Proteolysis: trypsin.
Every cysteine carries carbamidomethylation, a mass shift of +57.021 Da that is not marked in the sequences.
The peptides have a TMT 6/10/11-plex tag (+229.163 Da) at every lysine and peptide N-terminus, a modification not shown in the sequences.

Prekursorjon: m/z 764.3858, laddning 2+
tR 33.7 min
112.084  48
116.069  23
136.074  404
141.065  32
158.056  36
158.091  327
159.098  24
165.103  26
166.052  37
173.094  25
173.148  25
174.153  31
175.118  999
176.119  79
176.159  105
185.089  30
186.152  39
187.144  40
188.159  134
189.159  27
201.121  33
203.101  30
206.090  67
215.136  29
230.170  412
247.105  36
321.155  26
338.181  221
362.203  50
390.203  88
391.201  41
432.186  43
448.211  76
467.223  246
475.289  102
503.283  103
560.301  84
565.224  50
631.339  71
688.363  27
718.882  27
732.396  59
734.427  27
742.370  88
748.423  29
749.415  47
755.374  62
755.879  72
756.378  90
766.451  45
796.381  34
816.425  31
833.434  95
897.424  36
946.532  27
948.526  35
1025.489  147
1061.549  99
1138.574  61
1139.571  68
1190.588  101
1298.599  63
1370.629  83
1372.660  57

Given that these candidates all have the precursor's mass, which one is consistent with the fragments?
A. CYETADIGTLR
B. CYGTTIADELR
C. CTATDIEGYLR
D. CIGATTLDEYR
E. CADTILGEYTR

D = CIGATTLDEYR. b and y ions matched: 3 for A, 3 for B, 3 for C, 16 for D and 3 for E.

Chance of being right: 0.99
Fragment matches:
* 175.118 = y1
* 230.170 = whole tag
* 136.074 = Y immonium
* 158.091 = y1-NH3
* 467.223 = y3
* 338.181 = y2
* 1025.489 = y9
* 503.283 = b2
* 475.289 = a2
* 1190.588 = b9
* 1061.549 = b8
* 833.434 = b6
* 756.378 = parent-NH3 2+ isotope
* 390.203 = b1
* 560.301 = b3
* 176.119 = y1 isotope
* 755.879 = parent-NH3 2+
* 631.339 = b4
* 1139.571 = y10 isotope
* 755.374 = parent-H2O 2+
* 1138.574 = y10
* 732.396 = b5
* 362.203 = a1
* 565.224 = y4-NH3
* 897.424 = y7
* 796.381 = y6
* 203.101 = int(TT)
* 946.532 = b7
* 321.155 = y2-NH3